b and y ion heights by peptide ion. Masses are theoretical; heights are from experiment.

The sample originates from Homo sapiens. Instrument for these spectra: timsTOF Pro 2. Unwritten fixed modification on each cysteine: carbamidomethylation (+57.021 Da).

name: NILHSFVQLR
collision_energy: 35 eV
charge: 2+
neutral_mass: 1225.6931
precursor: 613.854
mz_array: [416.262, 478.277, 515.330, 662.398, 712.378, 749.430, 886.489, 939.505, 999.573]
intensity_array: [477, 426, 210, 278, 539, 732, 999, 301, 216]
ann: ["y3+", "b4+", "y4+", "y5+", "b6+", "y6+", "y7+", "b8+", "y8+"]

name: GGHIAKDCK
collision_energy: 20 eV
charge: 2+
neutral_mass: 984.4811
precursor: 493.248
mz_array: [252.109, 307.143, 365.193, 422.170, 436.230, 564.325, 621.302, 679.352, 734.387, 871.445]
intensity_array: [697, 999, 226, 500, 679, 621, 732, 877, 459, 500]
ann: ["b3+", "y2+", "b4+", "y3+", "b5+", "b6+", "y5+", "b7+", "y6+", "y7+"]

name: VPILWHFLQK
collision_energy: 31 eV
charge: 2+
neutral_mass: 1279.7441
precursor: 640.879
mz_array: [197.128, 310.213, 423.297, 858.462, 971.546, 1084.630, 1134.646]
intensity_array: [263, 284, 248, 382, 561, 999, 193]
ann: ["b2+", "b3+", "b4+", "y6+", "y7+", "y8+", "b9+"]

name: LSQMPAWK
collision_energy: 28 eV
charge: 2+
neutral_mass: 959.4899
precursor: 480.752
mz_array: [329.182, 333.192, 404.229, 460.222, 501.282, 632.323, 760.381, 847.413]
intensity_array: [385, 695, 652, 257, 999, 476, 319, 447]
ann: ["b3+", "y2+", "y3+", "b4+", "y4+", "y5+", "y6+", "y7+"]

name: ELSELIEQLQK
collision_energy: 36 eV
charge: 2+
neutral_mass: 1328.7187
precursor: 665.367
mz_array: [330.166, 645.357, 758.441, 814.419, 871.525, 1000.567, 1087.599]
intensity_array: [854, 999, 699, 786, 524, 562, 757]
ann: ["b3+", "y5+", "y6+", "b7+", "y7+", "y8+", "y9+"]

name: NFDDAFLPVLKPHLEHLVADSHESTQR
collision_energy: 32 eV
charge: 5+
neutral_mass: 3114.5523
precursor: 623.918
mz_array: [404.225, 515.731, 620.300, 710.278, 757.359, 928.456, 959.418, 1030.455, 1049.045, 1129.523]
intensity_array: [717, 922, 532, 288, 327, 999, 506, 634, 320, 519]
ann: ["y3+", "y9++", "y5+", "b6+", "y6+", "y16++", "y8+", "y9+", "y18++", "y10+"]

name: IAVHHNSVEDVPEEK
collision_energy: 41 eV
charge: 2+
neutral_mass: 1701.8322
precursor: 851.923
mz_array: [502.251, 601.319, 672.358, 716.346, 1102.528, 1145.532, 1201.596, 1419.650]
intensity_array: [284, 999, 935, 467, 742, 898, 834, 211]
ann: ["y4+", "y5+", "b6+", "y6+", "b10+", "y10+", "b11+", "y12+"]

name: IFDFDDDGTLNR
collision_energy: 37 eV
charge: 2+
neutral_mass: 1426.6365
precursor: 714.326
mz_array: [376.187, 503.294, 560.315, 675.342, 790.369, 905.396, 1052.464, 1167.491]
intensity_array: [877, 785, 999, 541, 633, 724, 694, 884]
ann: ["b3+", "y4+", "y5+", "y6+", "y7+", "y8+", "y9+", "y10+"]

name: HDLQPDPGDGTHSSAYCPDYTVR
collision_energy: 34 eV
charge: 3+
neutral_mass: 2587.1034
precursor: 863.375
mz_array: [253.093, 494.236, 537.240, 538.298, 679.292, 706.315, 722.808, 807.354, 864.868, 910.409, 919.874, 941.905, 975.417, 1047.945, 1073.472, 1111.974, 1144.509, 1231.541, 1318.573, 1455.632]
intensity_array: [999, 488, 704, 676, 857, 636, 772, 971, 494, 568, 534, 51, 698, 681, 443, 386, 312, 238, 670, 255]
ann: ["b2+", "b4+", "y8++", "y4+", "b13++", "b6+", "b14++", "y14++", "y15++", "y7+", "b17++", "y17++", "b9+", "y19++", "y8+", "y20++", "y9+", "y10+", "y11+", "y12+"]

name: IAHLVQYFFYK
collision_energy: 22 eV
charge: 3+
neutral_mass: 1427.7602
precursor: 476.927
mz_array: [331.703, 384.192, 413.235, 435.271, 457.245, 534.340, 604.313, 658.345, 662.398, 767.376, 825.462, 972.530, 994.503]
intensity_array: [999, 704, 805, 515, 642, 660, 462, 541, 431, 414, 458, 299, 246]
ann: ["b6++", "y5++", "b7++", "b4+", "y3+", "b5+", "y4+", "y10++", "b6+", "y5+", "b7+", "b8+", "y7+"]

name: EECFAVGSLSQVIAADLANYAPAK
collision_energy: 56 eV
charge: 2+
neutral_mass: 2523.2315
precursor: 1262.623
mz_array: [315.203, 637.229, 734.383, 736.297, 793.319, 847.467, 880.351, 962.494, 993.435]
intensity_array: [674, 509, 440, 179, 215, 137, 999, 477, 440]
ann: ["y3+", "b5+", "y7+", "b6+", "b7+", "y8+", "b8+", "y9+", "b9+"]

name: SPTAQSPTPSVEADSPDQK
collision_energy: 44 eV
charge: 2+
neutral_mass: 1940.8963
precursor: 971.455
mz_array: [275.171, 286.140, 357.177, 485.235, 487.251, 572.267, 574.283, 689.310, 760.347, 770.368, 1053.521, 1075.490, 1182.564, 1273.591, 1368.628, 1457.675, 1585.734]
intensity_array: [455, 589, 962, 999, 611, 738, 581, 738, 201, 842, 410, 395, 410, 872, 537, 522, 253]
ann: ["y2+", "b3+", "b4+", "b5+", "y4+", "b6+", "y5+", "y6+", "y7+", "b8+", "b11+", "y10+", "b12+", "y12+", "b14+", "y14+", "y15+"]

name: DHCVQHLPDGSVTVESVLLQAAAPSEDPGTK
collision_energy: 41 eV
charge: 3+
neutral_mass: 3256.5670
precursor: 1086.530
mz_array: [402.235, 512.192, 517.262, 640.251, 777.310, 830.389, 837.881, 890.394, 901.426, 972.463, 987.447, 987.473, 1043.500, 1044.015, 1143.563, 1171.559, 1179.081, 1214.600, 1284.643, 1397.727, 1428.677]
intensity_array: [456, 352, 60, 210, 26, 999, 241, 163, 362, 202, 396, 254, 150, 378, 303, 194, 391, 373, 129, 91, 197]
ann: ["y4+", "b4+", "y5+", "b5+", "b6+", "y8+", "b15++", "b7+", "y9+", "y10+", "b8+", "b18++", "y11+", "b19++", "b21++", "y12+", "b22++", "b23++", "y13+", "y14+", "b27++"]